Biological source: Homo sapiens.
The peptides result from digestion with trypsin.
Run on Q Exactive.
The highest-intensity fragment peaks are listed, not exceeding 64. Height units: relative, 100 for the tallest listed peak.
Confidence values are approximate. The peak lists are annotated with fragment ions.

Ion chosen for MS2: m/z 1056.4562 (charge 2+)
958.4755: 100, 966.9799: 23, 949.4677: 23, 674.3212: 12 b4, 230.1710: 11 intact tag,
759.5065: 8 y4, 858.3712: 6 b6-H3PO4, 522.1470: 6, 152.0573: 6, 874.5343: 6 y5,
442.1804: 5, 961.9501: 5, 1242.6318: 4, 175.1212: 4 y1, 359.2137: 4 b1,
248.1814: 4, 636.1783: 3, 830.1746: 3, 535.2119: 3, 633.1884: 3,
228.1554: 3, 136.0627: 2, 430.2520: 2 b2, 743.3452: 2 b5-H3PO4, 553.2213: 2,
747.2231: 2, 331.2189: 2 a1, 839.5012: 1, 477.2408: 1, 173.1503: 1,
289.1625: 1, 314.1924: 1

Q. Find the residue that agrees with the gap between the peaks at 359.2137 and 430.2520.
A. gap=71.0383; residue=alanine (A); residue mass=71.0371

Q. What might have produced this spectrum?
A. (+229.16)-EAEDS(+79.97)DS(+79.97)DDNIK(+229.16)R, 0.99

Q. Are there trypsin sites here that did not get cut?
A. 1, on the C-terminal side of K12.

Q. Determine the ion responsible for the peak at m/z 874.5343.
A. mz=874.5343; ion=y5; description=the last 5 residues (DNIKR), charge 1+